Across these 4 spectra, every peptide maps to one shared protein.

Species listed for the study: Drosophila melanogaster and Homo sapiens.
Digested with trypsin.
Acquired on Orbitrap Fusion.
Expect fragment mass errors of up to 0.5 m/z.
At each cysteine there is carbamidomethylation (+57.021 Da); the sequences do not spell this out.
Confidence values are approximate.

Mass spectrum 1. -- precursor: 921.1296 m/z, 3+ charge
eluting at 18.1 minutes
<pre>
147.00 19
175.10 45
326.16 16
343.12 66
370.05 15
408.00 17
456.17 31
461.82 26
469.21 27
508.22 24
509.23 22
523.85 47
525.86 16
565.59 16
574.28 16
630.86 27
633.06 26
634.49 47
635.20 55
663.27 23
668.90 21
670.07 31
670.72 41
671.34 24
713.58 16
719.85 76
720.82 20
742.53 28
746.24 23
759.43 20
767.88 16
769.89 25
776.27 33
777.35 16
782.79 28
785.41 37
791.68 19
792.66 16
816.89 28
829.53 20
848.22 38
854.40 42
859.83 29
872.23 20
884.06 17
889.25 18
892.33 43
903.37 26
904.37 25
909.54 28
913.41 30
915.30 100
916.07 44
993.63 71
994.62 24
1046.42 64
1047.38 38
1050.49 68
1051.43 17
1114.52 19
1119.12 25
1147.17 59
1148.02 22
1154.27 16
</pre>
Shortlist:
  SPQGVGHLGGSTSIFASQQHNSQLPAR, secure, 99%
Peak assignments:
m/z 175.10: y1+
m/z 326.16: y3-NH3+
m/z 343.12: y3+
m/z 370.05: b4+
m/z 456.17: y4+
m/z 461.82: y8++
m/z 469.21: b5+
m/z 508.22: b6-H2O+
m/z 525.86: y9++
m/z 574.28: b13-H2O++
m/z 630.86: b14-H2O++
m/z 663.27: b7+
m/z 668.90: y12++
m/z 671.34: y6+
m/z 713.58: b15++
m/z 742.53: y13++
m/z 746.24: y21+++
m/z 776.27: b8+
m/z 777.35: b8+ 13C
m/z 785.41: y7+
m/z 859.83: y25+++
m/z 884.06: y16-H2O++
m/z 892.33: y26+++
m/z 915.30: precursor-H2O+++
m/z 993.63: y19++
m/z 1046.42: b21++
m/z 1050.49: y9+
m/z 1051.43: y9+ 13C
m/z 1147.17: y22++

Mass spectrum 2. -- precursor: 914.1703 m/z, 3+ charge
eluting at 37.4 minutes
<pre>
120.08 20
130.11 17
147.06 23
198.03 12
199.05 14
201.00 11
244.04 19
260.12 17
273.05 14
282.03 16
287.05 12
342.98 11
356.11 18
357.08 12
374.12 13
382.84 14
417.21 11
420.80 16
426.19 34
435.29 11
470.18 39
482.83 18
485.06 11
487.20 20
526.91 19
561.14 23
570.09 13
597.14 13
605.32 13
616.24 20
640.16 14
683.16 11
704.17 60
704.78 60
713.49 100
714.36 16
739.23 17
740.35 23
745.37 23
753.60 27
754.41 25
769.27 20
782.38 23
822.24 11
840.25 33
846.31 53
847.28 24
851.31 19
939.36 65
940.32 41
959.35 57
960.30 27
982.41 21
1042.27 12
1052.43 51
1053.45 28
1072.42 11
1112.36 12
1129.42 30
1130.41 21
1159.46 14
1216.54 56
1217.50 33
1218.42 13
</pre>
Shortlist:
  TPTPTTGLAVISANTVGSLLTEENLIK, secure, 99%
Peak assignments:
m/z 147.06: y1+
m/z 199.05: b2+
m/z 244.04: y4++
m/z 260.12: y2+
m/z 282.03: b3-H2O+
m/z 356.11: y3-NH3+
m/z 487.20: y4+
m/z 616.24: y5+
m/z 704.17: b15-H2O++
m/z 713.49: b15++
m/z 745.37: y6+
m/z 769.27: b8+
m/z 782.38: b17-H2O++
m/z 822.24: b9-H2O+
m/z 840.25: b9+
m/z 846.31: y7+
m/z 847.28: y7+ 13C
m/z 939.36: b10+
m/z 940.32: b10+ 13C
m/z 959.35: y8+
m/z 960.30: y8+ 13C
m/z 1052.43: b11+
m/z 1053.45: b11+ 13C
m/z 1072.42: y9+
m/z 1159.46: y10+
m/z 1216.54: y11+
m/z 1217.50: y11+ 13C

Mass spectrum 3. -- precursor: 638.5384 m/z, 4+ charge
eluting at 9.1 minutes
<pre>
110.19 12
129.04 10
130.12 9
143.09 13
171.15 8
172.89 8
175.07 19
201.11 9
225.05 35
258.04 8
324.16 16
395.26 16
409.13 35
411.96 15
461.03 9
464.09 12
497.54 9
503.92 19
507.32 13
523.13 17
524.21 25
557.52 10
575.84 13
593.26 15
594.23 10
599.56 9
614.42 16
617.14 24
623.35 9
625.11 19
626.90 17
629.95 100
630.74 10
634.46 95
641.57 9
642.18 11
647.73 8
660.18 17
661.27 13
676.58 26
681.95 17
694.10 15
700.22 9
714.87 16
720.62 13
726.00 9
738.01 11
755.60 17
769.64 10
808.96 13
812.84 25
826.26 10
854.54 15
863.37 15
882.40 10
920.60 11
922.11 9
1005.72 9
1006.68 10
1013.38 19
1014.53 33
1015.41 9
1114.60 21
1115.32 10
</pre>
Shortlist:
  HSVAESTNTDEEHTPQQHNPHR, secure, 99%
Peak assignments:
m/z 175.07: y1+
m/z 225.05: b2+
m/z 324.16: b3+
m/z 395.26: b4+
m/z 409.13: y3+
m/z 461.03: y11+++
m/z 523.13: y4+
m/z 524.21: b5+
m/z 593.26: b6-H2O+
m/z 660.18: y5+
m/z 755.60: y12++
m/z 769.64: b14++
m/z 812.84: y13++
m/z 826.26: b8+
m/z 863.37: y14++
m/z 882.40: b16++
m/z 920.60: y15++
m/z 1013.38: y8+
m/z 1014.53: y17++
m/z 1114.60: y9+ or y19++

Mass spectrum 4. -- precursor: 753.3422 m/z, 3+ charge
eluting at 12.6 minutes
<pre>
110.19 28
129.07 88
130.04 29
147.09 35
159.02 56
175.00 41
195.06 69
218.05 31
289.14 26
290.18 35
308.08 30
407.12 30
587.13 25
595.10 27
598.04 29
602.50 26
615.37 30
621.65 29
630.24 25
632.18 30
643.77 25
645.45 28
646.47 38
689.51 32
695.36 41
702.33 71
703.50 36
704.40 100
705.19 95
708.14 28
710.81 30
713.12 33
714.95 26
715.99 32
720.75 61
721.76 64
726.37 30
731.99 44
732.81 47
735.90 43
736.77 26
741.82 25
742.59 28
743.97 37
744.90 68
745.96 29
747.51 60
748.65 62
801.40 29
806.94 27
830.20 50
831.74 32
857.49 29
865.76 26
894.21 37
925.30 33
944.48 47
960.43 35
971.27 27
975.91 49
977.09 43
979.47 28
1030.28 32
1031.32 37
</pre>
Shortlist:
  HGIVGASSM[+15.9949]DQQHMMNASAAAK, secure, 98%
Peak assignments:
m/z 129.07: y1-H2O+
m/z 147.09: y1+
m/z 195.06: b2+
m/z 218.05: y2+
m/z 289.14: y3+
m/z 308.08: b3+
m/z 407.12: b4+
m/z 632.18: y7+
m/z 747.51: precursor-H2O+++
m/z 748.65: b14++
m/z 894.21: y9+
m/z 971.27: b10+
m/z 975.91: y19++
m/z 1031.32: y10+

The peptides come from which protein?
Protein split ends (spen, Q8SX83, Drosophila melanogaster).